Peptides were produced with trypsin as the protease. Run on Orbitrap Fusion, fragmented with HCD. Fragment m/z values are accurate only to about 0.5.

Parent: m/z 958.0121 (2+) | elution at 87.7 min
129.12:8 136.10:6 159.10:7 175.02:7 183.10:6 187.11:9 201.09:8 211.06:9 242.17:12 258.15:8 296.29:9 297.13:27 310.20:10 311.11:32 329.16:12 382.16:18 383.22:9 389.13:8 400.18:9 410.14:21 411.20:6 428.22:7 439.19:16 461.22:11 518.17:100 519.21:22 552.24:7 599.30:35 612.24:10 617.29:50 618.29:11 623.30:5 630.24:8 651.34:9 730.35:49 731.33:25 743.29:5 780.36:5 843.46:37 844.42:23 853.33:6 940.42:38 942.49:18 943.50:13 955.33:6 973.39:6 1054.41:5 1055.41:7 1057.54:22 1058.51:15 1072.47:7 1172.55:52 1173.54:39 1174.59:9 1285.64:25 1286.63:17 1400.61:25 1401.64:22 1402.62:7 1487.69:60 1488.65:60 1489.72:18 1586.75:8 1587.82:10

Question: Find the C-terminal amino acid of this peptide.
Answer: It is arginine (R).

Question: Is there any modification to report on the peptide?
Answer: None to report.

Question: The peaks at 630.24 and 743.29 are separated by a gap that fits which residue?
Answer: The observed gap, 113.05, agrees with the residue mass of leucine or isoleucine (L/I), 113.08.

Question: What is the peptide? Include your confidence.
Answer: AGLSVSDIDDVILVGGQTR [99%]

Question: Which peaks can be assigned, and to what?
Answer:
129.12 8 b2
136.10 6 ?
159.10 7 ?
175.02 7 y1
183.10 6 ?
187.11 9 ?
201.09 8 ?
211.06 9 ?
242.17 12 b3
258.15 8 y2-H2O
296.29 9 ?
297.13 27 ?
310.20 10 ?
311.11 32 b4-H2O
329.16 12 b4
382.16 18 ?
383.22 9 ?
389.13 8 ?
400.18 9 a5
410.14 21 b5-H2O
411.20 6 b5-H2O M+1
428.22 7 b5
439.19 16 ?
461.22 11 y4
518.17 100 y5
519.21 22 y5 M+1
552.24 7 ?
599.30 35 y6-H2O
612.24 10 b7-H2O
617.29 50 y6
618.29 11 y6 M+1
623.30 5 ?
630.24 8 b7
651.34 9 ?
730.35 49 y7
731.33 25 y7 M+1
743.29 5 b8
780.36 5 ?
843.46 37 y8
844.42 23 y8 M+1
853.33 6 ?
940.42 38 ?
942.49 18 y9
943.50 13 y9 M+1
955.33 6 b10-H2O
973.39 6 b10
1054.41 5 b11-H2O
1055.41 7 b11-NH3
1057.54 22 y10
1058.51 15 y10 M+1
1072.47 7 b11
1172.55 52 y11
1173.54 39 y11 M+1
1174.59 9 ?
1285.64 25 y12
1286.63 17 y12 M+1
1400.61 25 y13
1401.64 22 y13 M+1
1402.62 7 ?
1487.69 60 y14
1488.65 60 y14 M+1
1489.72 18 ?
1586.75 8 y15
1587.82 10 ?

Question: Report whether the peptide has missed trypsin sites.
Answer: None.

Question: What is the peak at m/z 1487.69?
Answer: At m/z 1487.69 the ion is y14, which denotes the last 14 residues (SDIDDVILVGGQTR), charge 1+.

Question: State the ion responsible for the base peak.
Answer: Peak m/z 518.17 -> y5: the last 5 residues (GGQTR), charge 1+.